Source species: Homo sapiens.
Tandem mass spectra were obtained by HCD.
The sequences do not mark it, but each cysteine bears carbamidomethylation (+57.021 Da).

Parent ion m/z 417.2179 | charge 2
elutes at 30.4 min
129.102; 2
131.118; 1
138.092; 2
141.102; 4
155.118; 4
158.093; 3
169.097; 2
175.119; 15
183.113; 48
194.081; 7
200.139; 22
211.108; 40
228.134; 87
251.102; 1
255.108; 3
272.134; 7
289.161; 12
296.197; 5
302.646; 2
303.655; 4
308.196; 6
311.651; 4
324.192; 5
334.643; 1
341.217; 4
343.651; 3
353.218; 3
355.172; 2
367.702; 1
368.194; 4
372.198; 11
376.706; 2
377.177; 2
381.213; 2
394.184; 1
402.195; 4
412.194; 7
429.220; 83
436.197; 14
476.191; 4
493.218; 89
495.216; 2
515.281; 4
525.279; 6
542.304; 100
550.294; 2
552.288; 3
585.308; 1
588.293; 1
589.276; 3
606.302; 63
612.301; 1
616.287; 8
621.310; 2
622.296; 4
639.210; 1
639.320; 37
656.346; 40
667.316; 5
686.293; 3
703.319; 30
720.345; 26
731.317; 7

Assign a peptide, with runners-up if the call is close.
LNLGM(+15.99)NR
Match confidence: firm
Runners-up: none found

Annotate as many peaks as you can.
175.119  y1
289.161  y2
436.197  y3
493.218  y4
606.302  y5
303.655  y5^2
720.345  y6
228.134  b2
341.217  b3
158.093  y1-17
272.134  y2-17
372.198  y3-64
429.220  y4-64
476.191  y4-17
542.304  y5-64
589.276  y5-17
656.346  y6-64
703.319  y6-17
211.108  b2-17
324.192  b3-17
381.213  b4-17
200.139  a2

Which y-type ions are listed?
y1, y2, y3, y4, y5 and y6.

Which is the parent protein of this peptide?
Ras suppressor protein 1 (RSU1, Q15404), residues 91 to 97.

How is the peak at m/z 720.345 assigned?
The peak at m/z 720.345 is assigned to y6, which represents the last 6 residues (NLGMNR), charge 1+.